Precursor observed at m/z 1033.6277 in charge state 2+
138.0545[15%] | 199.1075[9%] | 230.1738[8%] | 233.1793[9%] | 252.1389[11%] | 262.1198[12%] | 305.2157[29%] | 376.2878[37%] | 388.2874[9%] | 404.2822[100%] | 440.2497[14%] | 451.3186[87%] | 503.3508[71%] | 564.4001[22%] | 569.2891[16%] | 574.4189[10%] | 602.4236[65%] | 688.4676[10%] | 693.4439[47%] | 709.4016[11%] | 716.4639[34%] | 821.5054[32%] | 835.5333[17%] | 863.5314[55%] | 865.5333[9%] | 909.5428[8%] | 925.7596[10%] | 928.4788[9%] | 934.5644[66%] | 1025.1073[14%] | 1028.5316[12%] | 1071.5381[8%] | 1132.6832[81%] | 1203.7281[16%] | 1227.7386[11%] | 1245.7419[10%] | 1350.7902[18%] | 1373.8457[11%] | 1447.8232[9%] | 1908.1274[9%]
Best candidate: [TMTpro]-VVVNFAPTIQEIK[TMTpro]
Match probability: 99%
Also possible: none
Mass error: -1.2 ppm | Bond coverage: 11 of 12 | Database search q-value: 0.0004 | Source protein: Neuronal growth regulator 1 (NEGR1, Q7Z3B1) | Protein positions: 219-231 | Species: Homo sapiens | Measured neutral mass: 2065.241 Da
Peak identities:
138.0545[15%] (none) | 199.1075[9%] (PT internal) | 230.1738[8%] (none) | 233.1793[9%] (none) | 252.1389[11%] (none) | 262.1198[12%] (NF internal) | 305.2157[29%] (whole tag) | 376.2878[37%] (a1) | 388.2874[9%] (none) | 404.2822[100%] (b1) | 440.2497[14%] (PTIQ internal) | 451.3186[87%] (y1) | 503.3508[71%] (b2) | 564.4001[22%] (y2) | 569.2891[16%] (PTIQE internal) | 574.4189[10%] (a3) | 602.4236[65%] (b3) | 688.4676[10%] (a4) | 693.4439[47%] (y3) | 709.4016[11%] (none) | 716.4639[34%] (b4) | 821.5054[32%] (y4) | 835.5333[17%] (a5) | 863.5314[55%] (b5) | 865.5333[9%] (none) | 909.5428[8%] (none) | 925.7596[10%] (none) | 928.4788[9%] (none) | 934.5644[66%] (b6) | 1025.1073[14%] (prec-NH3++) | 1028.5316[12%] (none) | 1071.5381[8%] (none) | 1132.6832[81%] (b8) | 1203.7281[16%] (y8) | 1227.7386[11%] (b9-H2O) | 1245.7419[10%] (b9) | 1350.7902[18%] (y9) | 1373.8457[11%] (none) | 1447.8232[9%] (y10-NH3) | 1908.1274[9%] (none)

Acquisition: Taxonomy: Homo sapiens. The protease used was trypsin. Acquisition details: instrument Orbitrap Astral, fragmentation HCD.